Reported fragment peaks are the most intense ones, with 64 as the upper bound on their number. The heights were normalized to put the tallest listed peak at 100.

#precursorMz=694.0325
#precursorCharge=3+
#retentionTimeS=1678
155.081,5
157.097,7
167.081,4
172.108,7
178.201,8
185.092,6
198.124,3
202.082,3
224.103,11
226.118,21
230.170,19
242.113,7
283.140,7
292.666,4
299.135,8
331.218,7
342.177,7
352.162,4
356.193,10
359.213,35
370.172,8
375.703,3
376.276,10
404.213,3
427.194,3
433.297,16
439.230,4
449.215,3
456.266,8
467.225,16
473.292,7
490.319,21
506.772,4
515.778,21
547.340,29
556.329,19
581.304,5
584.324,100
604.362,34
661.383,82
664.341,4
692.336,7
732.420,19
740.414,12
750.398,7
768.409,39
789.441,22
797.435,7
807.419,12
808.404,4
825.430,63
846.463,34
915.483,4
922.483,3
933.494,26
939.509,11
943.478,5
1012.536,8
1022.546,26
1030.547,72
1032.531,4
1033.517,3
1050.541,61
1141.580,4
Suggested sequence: (tmt)-EPQPSGPQPSGGAGGGGGK(tmt) - firm
Theoretical neutral mass: 2079.0751 Da
Matched intensity: 92%
Cleavages seen: 17 of 18
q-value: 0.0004
Protein: Mitochondrial inner membrane m-AAA protease component AFG3L2 (Afg3l2, Q8JZQ2)
Identified fragments: 376.276 [y1], 433.297 [y2], 490.319 [y3], 547.340 [y4], 604.362 [y5], 661.383 [y6], 732.420 [y7], 789.441 [y8], 846.463 [y9], 933.494 [y10], 1030.547 [y11], 515.778 [y11^2], 359.213 [b1], 456.266 [b2], 584.324 [b3], 768.409 [b5], 825.430 [b6], 922.483 [b7], 1050.541 [b8], 473.292 [y3-NH3], 915.483 [y10-H2O], 1012.536 [y11-H2O], 506.772 [y11-H2O^2], 1141.580 [y12-NH3], 750.398 [b5-H2O], 807.419 [b6-H2O], 808.404 [b6-NH3], 1032.531 [b8-H2O], 1033.517 [b8-NH3], 331.218 [a1], 556.329 [a3], 740.414 [a5], 797.435 [a6], 1022.546 [a8], 155.081 [internal-GP], 157.097 [internal-PS-CO], 167.081 [internal-PS-H2O], 185.092 [internal-PS], 198.124 [internal-PQ-CO], 202.082 [internal-SGG], 224.103 [internal-PSG-H2O], 226.118 [internal-PQ], 242.113 [internal-PSG], 283.140 [internal-GPQ], 299.135 [internal-PSGG], 370.172 [internal-QPSG], 427.194 [internal-PSGGAG], 467.225 [internal-PQPSG], 230.170 [whole tag]

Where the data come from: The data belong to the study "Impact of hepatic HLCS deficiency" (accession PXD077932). organism=Mus musculus. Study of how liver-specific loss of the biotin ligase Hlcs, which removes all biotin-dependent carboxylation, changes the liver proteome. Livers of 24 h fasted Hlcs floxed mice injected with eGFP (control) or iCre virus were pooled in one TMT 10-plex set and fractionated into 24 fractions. Sample details: run type: fraction series; material: liver; genotype: Hlcs floxed; time: 24 h fasted; tmt mix: eGFP-injected control and iCre-injected Hlcs liver knockout; fraction: 21. Digestion of the proteins employed trypsin. Fragmentation was carried out by HCD, with Orbitrap Fusion Lumos as the instrument.